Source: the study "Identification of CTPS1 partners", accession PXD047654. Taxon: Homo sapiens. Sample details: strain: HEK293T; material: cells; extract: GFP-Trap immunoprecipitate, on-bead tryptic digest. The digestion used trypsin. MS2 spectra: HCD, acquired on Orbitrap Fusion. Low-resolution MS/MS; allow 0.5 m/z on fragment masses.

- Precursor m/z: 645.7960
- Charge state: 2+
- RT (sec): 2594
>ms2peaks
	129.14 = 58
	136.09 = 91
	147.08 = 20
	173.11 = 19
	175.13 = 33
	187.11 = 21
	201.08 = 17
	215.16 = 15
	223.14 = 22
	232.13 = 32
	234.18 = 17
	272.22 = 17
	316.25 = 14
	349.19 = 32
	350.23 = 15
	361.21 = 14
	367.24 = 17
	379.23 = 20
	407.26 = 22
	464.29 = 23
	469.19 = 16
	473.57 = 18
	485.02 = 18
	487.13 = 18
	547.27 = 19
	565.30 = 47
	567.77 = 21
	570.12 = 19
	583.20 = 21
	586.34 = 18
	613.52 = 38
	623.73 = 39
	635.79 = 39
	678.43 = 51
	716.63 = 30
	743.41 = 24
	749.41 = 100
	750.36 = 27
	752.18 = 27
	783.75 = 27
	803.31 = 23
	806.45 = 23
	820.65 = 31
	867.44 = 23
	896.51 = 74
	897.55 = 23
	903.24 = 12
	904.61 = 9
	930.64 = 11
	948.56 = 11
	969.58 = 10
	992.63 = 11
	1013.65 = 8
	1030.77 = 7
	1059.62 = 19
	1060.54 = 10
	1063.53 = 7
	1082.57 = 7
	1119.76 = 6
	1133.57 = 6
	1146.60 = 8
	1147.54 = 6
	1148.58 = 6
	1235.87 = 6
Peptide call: SGSYFALTDDSK
ID confidence: high, 99%
Calculated mass: 1289.5776 Da
Precursor mass error: -0.1 ppm
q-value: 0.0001
Protein match: tRNA (guanine-N(7)-)-methyltransferase non-catalytic subunit WDR4 (WDR4, P57081)
Protein positions: 72-83
Organism: Homo sapiens
Neutral mass: 1289.577 Da
Marked peaks:
y1+: 147.08
y2+: 234.18
y3+: 349.19
y4+: 464.29
y5+: 565.30
y6+: 678.43
y7+: 749.41
y8+: 896.51
y9+: 1059.62
y10+: 1146.60
b3+: 232.13
y1-H2O+: 129.14
y5-H2O+: 547.27
b3-NH3+: 215.16
a4+: 367.24
imm. Y: 136.09
y7+ M+1: 750.36
y8+ M+1: 897.55
y9+ M+1: 1060.54
y10+ M+1: 1147.54